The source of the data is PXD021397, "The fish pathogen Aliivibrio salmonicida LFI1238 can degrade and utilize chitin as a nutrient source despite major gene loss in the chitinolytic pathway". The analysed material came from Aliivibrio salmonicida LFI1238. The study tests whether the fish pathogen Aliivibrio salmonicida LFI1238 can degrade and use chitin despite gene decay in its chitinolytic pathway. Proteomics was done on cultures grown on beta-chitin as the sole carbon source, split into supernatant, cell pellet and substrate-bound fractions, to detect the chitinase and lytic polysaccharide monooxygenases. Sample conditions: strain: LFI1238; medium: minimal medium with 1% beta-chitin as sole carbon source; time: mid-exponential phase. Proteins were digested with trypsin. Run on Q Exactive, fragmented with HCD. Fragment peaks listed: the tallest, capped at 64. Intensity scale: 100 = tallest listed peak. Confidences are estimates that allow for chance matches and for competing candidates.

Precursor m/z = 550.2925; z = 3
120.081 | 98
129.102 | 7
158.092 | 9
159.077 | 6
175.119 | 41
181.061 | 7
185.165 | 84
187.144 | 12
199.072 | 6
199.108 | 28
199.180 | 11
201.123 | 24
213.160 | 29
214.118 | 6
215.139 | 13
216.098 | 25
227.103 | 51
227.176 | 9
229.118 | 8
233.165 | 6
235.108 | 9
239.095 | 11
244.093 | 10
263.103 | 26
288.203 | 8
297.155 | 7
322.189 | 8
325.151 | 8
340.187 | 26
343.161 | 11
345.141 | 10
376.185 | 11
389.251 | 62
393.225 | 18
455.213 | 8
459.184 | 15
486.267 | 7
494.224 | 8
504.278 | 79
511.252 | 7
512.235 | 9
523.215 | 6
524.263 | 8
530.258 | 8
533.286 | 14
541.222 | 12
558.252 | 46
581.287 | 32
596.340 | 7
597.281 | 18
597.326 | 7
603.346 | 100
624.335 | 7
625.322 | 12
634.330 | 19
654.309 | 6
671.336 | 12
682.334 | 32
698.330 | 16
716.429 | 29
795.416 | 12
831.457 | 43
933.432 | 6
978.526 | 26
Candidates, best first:
* SQENVLFDIVDTIR: almost certain
Modifications: none
Molecular formula: C72H117N19O25
Bonds covered: 12 of 13
Protein: Protease IV (Endopeptidase IV) (sppA, B6EIH4)
Order not shown by the fragments: S1-Q2
Explained peaks:
imm F 120.081
y1-NH3 158.092
y1 175.119
int VL-CO 185.165
int TI-CO 187.144
b2-NH3 199.072
int DI-CO 201.123
int VL 213.160
int NV 214.118
int TI 215.139
b2 216.098
int DI 229.118
int FD-CO 235.108
int EN 244.093
int FD 263.103
y2 288.203
int ENV-H2O 325.151
int ENV 343.161
b3 345.141
int LFD 376.185
y3 389.251
b4 459.184
y4-H2O 486.267
y4 504.278
a5 530.258
b5-NH3 541.222
b5 558.252
y5 603.346
b6-NH3 654.309
b6 671.336
y6 716.429
y7 831.457
b8 933.432
y8 978.526